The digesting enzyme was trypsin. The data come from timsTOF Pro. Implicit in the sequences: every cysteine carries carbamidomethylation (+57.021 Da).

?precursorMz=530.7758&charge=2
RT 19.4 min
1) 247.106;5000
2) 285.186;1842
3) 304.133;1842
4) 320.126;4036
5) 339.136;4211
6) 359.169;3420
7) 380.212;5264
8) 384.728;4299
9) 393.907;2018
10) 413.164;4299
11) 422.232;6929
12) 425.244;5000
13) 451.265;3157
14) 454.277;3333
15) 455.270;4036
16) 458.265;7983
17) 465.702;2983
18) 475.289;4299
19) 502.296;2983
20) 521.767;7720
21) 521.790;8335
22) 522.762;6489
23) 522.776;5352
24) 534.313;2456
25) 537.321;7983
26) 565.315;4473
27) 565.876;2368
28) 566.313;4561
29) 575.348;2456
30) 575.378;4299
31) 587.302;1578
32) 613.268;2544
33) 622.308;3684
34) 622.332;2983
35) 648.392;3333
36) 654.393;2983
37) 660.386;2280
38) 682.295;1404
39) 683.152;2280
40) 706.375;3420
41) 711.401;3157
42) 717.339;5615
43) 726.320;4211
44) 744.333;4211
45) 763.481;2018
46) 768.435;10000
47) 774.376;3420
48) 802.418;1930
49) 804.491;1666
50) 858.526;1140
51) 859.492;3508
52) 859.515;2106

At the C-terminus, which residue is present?
Lysine (K).

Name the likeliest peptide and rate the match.
1. EYGGSLHLGK	99%

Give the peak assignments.
384.728: y8^2
454.277: y4
521.767: prec-H2O^2
654.393: y6
726.320: b7-H2O
744.333: b7
768.435: y8

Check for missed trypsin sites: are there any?
Count: 0.